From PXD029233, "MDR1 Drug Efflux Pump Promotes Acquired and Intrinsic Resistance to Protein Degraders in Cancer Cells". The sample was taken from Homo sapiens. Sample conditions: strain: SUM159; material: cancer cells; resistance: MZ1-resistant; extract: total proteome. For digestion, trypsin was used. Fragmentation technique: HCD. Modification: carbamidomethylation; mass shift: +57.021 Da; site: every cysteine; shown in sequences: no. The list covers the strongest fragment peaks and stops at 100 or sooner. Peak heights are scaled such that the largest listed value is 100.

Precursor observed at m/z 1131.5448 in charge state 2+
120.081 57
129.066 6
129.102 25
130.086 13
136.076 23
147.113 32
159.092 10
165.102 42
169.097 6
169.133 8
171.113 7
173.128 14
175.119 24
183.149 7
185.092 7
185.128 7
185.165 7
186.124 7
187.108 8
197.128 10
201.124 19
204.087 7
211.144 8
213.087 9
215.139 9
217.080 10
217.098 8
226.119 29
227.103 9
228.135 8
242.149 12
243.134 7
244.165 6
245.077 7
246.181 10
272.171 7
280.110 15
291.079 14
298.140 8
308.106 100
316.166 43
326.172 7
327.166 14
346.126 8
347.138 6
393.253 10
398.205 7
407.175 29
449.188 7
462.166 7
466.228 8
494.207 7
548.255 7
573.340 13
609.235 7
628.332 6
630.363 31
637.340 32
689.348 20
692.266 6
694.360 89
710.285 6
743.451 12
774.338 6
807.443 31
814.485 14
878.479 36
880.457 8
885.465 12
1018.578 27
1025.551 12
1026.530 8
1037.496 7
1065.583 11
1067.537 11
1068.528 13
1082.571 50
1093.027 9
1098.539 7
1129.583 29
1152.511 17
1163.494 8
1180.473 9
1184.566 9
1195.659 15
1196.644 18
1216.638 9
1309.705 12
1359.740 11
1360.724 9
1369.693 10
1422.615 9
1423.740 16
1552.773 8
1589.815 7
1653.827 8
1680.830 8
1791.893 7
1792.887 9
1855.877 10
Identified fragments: 147.11 = y1+, 246.18 = y2+, 393.25 = y3+, 637.34 = y5+, 694.36 = y6+, 807.44 = y7+, 878.48 = y8+, 1025.55 = y9+, 1082.57 = y10+, 1195.66 = y11+, 1309.71 = y12+, 1423.74 = y13+, 1552.77 = y14+, 1653.83 = y15+, 1855.88 = y17+, 308.11 = b2+, 407.18 = b3+, 494.21 = b4+, 609.24 = b5+, 710.29 = b6+, 129.10 = y1-H2O+, 130.09 = y1-NH3+, 573.34 = y5-CH4SO+, 630.36 = y6-CH4SO+, 814.49 = y8-CH4SO+, 1018.58 = y10-CH4SO+, 1359.74 = y13-CH4SO+, 1791.89 = y17-CH4SO+, 692.27 = b6-H2O+, 280.11 = a2+, 169.10 = int(VS-H2O), 171.11 = int(LG), 185.13 = int(AL), 187.11 = int(VS), 228.14 = int(NL), 242.15 = int(ALG), 346.13 = int(DTE), 347.14 = int(CVS), 449.19 = int(GPM[+15.9949]F), 462.17 = int(CVSD), 120.08 = imm F, 1792.89 = y17-CH4SO+ 13C
Sequence: FCVSDTENNLGFALGPM[+15.9949]FVK
Assignment confidence: 0.90
PTMs: oxidation on M17 | Formula: C101H152N24O31S2 | Monoisotopic mass: 2261.0497 Da | Precursor error: +11.2 ppm | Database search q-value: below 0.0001 | Species: Homo sapiens